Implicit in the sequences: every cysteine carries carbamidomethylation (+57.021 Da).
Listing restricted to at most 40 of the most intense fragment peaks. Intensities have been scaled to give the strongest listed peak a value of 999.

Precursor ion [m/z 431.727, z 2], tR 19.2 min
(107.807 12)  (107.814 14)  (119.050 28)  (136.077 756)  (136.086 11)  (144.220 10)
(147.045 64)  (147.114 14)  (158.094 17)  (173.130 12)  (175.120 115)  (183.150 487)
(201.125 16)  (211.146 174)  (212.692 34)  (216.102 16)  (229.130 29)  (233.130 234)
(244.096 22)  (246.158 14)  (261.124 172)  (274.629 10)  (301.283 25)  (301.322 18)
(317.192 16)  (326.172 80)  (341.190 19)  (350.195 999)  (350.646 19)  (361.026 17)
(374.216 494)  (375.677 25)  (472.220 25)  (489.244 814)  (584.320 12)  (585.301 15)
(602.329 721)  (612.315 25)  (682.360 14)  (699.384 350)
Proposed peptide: YPLDGAAR (99%)
Modifications: none
Calculated mass: 861.4345 Da
Share of listed intensity explained: 94%
Backbone bonds with an ion: 7 of 7
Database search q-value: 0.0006
Protein match: Stromelysin-1 (MMP3, P08254)
Residues: 18-25
Organism: Homo sapiens
Neutral mass: 861.439 Da
Cleavage: one end was not made by the enzyme
Order not fixed by the main ion series: none
What each peak is: 350.195 = y7(2+); 489.244 = y5; 136.077 = immonium Y; 602.329 = y6; 374.216 = y4; 183.150 = int PL-CO; 699.384 = y7; 233.130 = a2; 211.146 = int PL; 261.124 = b2; 175.120 = y1; 326.172 = int PLD; 229.130 = y2-NH3; 472.220 = y5-NH3; 244.096 = int DGA; 341.190 = y7-H2O(2+); 158.094 = y1-NH3; 317.192 = y3; 585.301 = y6-NH3; 682.360 = y7-NH3; 246.158 = y2; 584.320 = y6-H2O

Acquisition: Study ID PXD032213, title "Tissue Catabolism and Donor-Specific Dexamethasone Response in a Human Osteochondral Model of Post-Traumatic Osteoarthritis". Sampled organism(s): Homo sapiens. An ex vivo human osteochondral explant model of post-traumatic osteoarthritis was used to study how injury plus inflammatory cytokines, with or without dexamethasone, affect cartilage and bone catabolism, and to find biomarkers of disease and drug response. Explants from several donors were left untreated, given dexamethasone, injured and exposed to TNF-alpha/IL-6/sIL-6R, or injured plus cytokines plus dexamethasone for 21 days. Pooled culture medium and cartilage tissue were analysed by label-free proteomics. Recorded for this sample: material: explant culture medium; clinical group: normal (Collins grade 0-1); treatment: mechanical injury + TNF-alpha/IL-6/sIL-6R; dose: 60% strain impact; 25 ng/mL TNF-alpha + 50 ng/mL IL-6 + 250 ng/mL sIL-6R; time: pooled medium days 3-21; medium: low-glucose phenol red-free DMEM. Enzyme used for proteolysis: trypsin. MS2 spectra: HCD, acquired on Q Exactive HF-X.